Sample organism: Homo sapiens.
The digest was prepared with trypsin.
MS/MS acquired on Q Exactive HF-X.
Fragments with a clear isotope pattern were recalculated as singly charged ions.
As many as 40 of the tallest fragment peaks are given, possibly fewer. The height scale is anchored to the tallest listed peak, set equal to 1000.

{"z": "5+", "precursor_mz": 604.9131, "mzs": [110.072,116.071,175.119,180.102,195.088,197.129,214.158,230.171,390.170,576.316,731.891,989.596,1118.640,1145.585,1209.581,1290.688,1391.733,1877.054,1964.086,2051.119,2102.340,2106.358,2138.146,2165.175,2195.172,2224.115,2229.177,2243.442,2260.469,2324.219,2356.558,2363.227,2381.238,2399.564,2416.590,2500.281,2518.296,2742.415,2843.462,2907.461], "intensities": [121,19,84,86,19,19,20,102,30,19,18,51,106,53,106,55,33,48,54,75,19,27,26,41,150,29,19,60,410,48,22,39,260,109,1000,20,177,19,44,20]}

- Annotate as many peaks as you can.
  y20	2381.238
y21	2518.296
y18	2195.172
immonium H	110.072
y8	1118.640
cleaved tag	230.171
y1	175.119
y16	2051.119
y10	1290.688
y15	1964.086
y7	989.596
y19	2324.219
y14	1877.054
y24-CH4SO	2843.462
y20-H2O	2363.227
y11	1391.733
b3	390.170
y17	2138.146
y21-H2O	2500.281
y24	2907.461
b2-CH4SO	197.129
y23-H2O	2742.415
b5-CH4SO	576.316
y12++	731.891

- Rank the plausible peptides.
  LM[+15.9949]ELHGEGSSSGK[+229.1629]ATGDETGAK[+229.1629]VER
Probability: 0.99

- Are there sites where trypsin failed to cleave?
  After K13 and K22; 2 in total.

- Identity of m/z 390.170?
  m/z 390.170: b3, the first 3 residues (LME), charge 1+.